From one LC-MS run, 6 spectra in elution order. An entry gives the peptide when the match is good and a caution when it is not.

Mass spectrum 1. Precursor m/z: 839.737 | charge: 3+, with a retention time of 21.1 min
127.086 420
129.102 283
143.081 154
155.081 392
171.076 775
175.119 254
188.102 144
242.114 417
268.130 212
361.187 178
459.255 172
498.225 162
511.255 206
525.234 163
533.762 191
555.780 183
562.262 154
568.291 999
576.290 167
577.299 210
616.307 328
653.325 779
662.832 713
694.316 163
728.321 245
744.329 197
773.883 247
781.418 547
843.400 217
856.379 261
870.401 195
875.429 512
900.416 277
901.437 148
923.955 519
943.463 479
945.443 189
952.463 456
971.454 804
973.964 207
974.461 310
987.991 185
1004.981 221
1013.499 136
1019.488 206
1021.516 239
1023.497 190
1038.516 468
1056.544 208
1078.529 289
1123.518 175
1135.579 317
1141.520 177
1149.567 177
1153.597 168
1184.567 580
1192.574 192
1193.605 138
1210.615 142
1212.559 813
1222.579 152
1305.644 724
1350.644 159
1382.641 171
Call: GDRGETGAVGAP[+15.9949]GAP[+15.9949]GPP[+15.9949]GSPGPAGPTGK
Estimated confidence: 0.40
Fragment annotation: 129.102 -> y1-H2O, 242.114 -> int GAP[+15.9949], 268.130 -> int P[+15.9949]GP, 459.255 -> y5, 511.255 -> y12-NH3++, 525.234 -> int P[+15.9949]GPP[+15.9949]GS, 562.262 -> b13-H2O++, 568.291 -> y13++, 653.325 -> y15++, 744.329 -> b8, 773.883 -> y18++, 781.418 -> y9, 843.400 -> b9, 900.416 -> b10, 943.463 -> a11, 971.454 -> b11, 1038.516 -> y12, 1123.518 -> b13-H2O, 1135.579 -> y13, 1141.520 -> b13, 1184.567 -> a14, 1212.559 -> b14, 1305.644 -> y15, 1382.641 -> b16

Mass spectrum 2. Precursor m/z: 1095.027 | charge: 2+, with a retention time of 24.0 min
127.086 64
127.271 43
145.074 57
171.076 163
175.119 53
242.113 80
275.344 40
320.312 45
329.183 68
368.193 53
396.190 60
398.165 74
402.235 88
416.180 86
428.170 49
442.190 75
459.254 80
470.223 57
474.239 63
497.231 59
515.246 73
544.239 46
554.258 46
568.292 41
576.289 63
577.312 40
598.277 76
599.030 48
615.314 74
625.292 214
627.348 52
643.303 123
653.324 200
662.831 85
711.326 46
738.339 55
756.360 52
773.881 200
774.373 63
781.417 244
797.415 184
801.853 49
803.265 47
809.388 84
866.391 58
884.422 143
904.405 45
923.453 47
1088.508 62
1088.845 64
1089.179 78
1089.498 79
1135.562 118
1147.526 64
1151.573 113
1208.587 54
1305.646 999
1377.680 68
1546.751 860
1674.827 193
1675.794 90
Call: GETGAVGAP[+15.9949]GAPGPP[+15.9949]GSP[+15.9949]GPAGPTGK
Estimated confidence: 0.35
Fragment annotation: 171.076 -> int P[+15.9949]G, 242.113 -> int GAP[+15.9949], 329.183 -> int TGAV, 396.190 -> int P[+15.9949]GAPG, 398.165 -> b5-H2O, 402.235 -> y4, 416.180 -> b5, 459.254 -> y5, 497.231 -> b6-H2O, 515.246 -> b6, 554.258 -> b7-H2O, 576.289 -> y13++, 615.314 -> a8, 625.292 -> b8-H2O, 627.348 -> y7, 643.303 -> b8, 653.324 -> y15++, 738.339 -> b9-H2O, 756.360 -> b9, 773.881 -> y18++, 797.415 -> y9, 809.388 -> y19++, 866.391 -> b11-H2O, 884.422 -> b11, 923.453 -> y11-H2O, 1151.573 -> y13, 1208.587 -> y14, 1305.646 -> y15, 1546.751 -> y18, 1674.827 -> y20

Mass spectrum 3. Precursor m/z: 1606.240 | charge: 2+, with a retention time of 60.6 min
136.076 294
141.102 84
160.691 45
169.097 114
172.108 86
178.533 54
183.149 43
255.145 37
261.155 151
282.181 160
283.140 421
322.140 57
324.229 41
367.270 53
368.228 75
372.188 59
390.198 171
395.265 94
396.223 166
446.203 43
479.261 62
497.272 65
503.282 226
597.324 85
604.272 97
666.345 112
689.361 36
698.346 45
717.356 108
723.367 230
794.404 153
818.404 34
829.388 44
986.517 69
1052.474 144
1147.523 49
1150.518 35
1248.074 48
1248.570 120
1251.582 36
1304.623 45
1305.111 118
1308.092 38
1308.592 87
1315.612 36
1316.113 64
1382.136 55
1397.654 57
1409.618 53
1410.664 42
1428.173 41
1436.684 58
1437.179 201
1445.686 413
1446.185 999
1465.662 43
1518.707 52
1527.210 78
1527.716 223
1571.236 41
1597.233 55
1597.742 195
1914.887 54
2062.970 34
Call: APILSDSSCKSAYP[+15.9949]GQITSNMFCAGYLEGGK
Estimated confidence: 0.80
Other candidates: APILSDSSCKSAYPGQITSNM[+15.9949]FCAGYLEGGK 0.10
Localization is not certain.
Fragment annotation under the best match: 136.076 -> imm. Y, 141.102 -> a2, 169.097 -> b2, 261.155 -> y3, 282.181 -> b3, 322.140 -> int SAY, 324.229 -> int PIL, 367.270 -> a4, 372.188 -> y4-H2O, 390.198 -> y4, 395.265 -> b4, 503.282 -> y5, 597.324 -> b6, 666.345 -> y6, 723.367 -> y7, 794.404 -> y8, 1308.092 -> y25++, 1308.592 -> y25++ isotope, 1436.684 -> b14, 1465.662 -> y28++, 1597.233 -> precursor-H2O++, 1597.742 -> precursor-H2O++ isotope

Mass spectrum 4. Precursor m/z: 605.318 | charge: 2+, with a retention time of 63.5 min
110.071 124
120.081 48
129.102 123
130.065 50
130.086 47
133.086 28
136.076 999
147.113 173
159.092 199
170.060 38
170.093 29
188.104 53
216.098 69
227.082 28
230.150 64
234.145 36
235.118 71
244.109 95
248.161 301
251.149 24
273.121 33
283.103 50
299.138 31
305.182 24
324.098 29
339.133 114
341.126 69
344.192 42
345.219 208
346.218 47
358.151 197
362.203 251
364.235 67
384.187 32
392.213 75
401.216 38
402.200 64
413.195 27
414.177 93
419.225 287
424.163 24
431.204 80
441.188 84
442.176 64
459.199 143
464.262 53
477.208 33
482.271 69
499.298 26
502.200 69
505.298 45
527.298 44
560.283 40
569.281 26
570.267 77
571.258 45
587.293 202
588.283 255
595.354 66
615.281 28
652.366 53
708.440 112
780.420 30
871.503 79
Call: [+27.9949]-FYYLIHPTK
Estimated confidence: 0.85
Backbone bonds with an ion: 7 of 8
Order not shown by the fragments: F1-Y2
Fragment annotation: 110.071 -> imm. H, 120.081 -> imm. F, 129.102 -> y1-H2O, 130.086 -> y1-NH3, 136.076 -> imm. Y, 147.113 -> y1, 230.150 -> y2-H2O, 235.118 -> int HP, 248.161 -> y2, 251.149 -> int IH, 339.133 -> b2, 345.219 -> y3, 364.235 -> int LIH, 464.262 -> y4-H2O, 482.271 -> y4, 502.200 -> b3, 527.298 -> int YLIH, 595.354 -> y5, 615.281 -> b4, 708.440 -> y6, 871.503 -> y7

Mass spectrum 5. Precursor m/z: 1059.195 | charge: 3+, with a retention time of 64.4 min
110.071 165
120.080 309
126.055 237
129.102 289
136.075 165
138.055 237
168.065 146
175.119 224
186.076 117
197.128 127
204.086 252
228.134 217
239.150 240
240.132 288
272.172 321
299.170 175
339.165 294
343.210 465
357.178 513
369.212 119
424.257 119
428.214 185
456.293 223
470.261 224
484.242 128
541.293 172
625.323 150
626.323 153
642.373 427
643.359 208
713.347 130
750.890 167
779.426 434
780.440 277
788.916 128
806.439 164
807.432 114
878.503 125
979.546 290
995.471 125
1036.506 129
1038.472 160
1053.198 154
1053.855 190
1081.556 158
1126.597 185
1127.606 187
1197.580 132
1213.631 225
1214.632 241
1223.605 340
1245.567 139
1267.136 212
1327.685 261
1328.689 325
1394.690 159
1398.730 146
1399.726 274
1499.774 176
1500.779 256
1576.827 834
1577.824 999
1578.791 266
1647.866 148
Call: QKTGLDSPTGIDFSDITAN[+0.9840]SFTVHWIAPR
Estimated confidence: 0.45
Fragment annotation: 110.071 -> imm. H, 120.080 -> b2-H2O++, 175.119 -> y1, 239.150 -> b2-H2O, 240.132 -> b2-NH3, 272.172 -> y2, 343.210 -> y3, 357.178 -> b7-NH3++, 369.212 -> int PTGI, 456.293 -> y4, 484.242 -> b10-H2O++, 625.323 -> b6-H2O, 626.323 -> b6-NH3, 642.373 -> y5, 713.347 -> b7-NH3, 750.890 -> y13++, 779.426 -> y6, 807.432 -> y14++, 878.503 -> y7, 979.546 -> y8, 1053.198 -> precursor-H2O+++, 1081.556 -> b11-NH3, 1126.597 -> y9, 1127.606 -> y9 isotope, 1213.631 -> y10, 1214.632 -> y10 isotope, 1223.605 -> y22++, 1267.136 -> y23++, 1328.689 -> y11, 1399.726 -> y12, 1500.779 -> y13

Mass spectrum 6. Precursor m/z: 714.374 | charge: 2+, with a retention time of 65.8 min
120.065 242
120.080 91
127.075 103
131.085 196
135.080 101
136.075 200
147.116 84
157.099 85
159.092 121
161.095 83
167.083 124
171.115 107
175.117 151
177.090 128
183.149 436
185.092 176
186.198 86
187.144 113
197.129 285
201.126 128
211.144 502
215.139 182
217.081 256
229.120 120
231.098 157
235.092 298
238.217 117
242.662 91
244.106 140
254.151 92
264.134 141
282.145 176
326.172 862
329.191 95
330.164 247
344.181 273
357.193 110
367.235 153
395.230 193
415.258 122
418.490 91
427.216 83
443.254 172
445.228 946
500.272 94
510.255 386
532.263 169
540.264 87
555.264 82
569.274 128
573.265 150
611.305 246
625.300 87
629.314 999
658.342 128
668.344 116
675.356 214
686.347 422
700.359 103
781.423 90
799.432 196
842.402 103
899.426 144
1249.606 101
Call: ITEVWGIPSPIDT
Estimated confidence: 0.85
Other candidates: ITEVGWIPSPIDT 0.10
The peaks leave doubt about the order of one residue pair.
Backbone bonds with an ion: 9 of 12
Order not shown by the fragments: I1-T2, W5-G6, P10-I11
Fragment annotation under the best match: 120.065 -> y1, 159.092 -> imm. W, 167.083 -> int PS-H2O, 183.149 -> int IP-CO, 185.092 -> int PS, 187.144 -> a2, 197.129 -> b2-H2O, 211.144 -> int IP, 215.139 -> b2, 217.081 -> y2-H2O, 229.120 -> int EV, 231.098 -> int TE, 235.092 -> y2, 244.106 -> int WG, 264.134 -> int PSP-H2O, 282.145 -> int PSP, 326.172 -> b3-H2O, 330.164 -> y3-H2O, 344.181 -> b3, 357.193 -> int WGI, 395.230 -> int IPSP, 415.258 -> a4, 427.216 -> y4-H2O, 443.254 -> b4, 445.228 -> y4, 510.255 -> int PSPID, 532.263 -> y5, 611.305 -> y6-H2O, 629.314 -> y6, 668.344 -> b6-H2O, 686.347 -> b6, 781.423 -> b7-H2O, 799.432 -> b7

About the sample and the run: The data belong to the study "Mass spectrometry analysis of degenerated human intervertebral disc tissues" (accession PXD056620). The sample originates from Homo sapiens. Conditions of this sample: material: intervertebral disc; clinical group: degenerative disc disease. The enzyme used for digestion was trypsin. MS/MS on Q Exactive HF, fragmentation by HCD.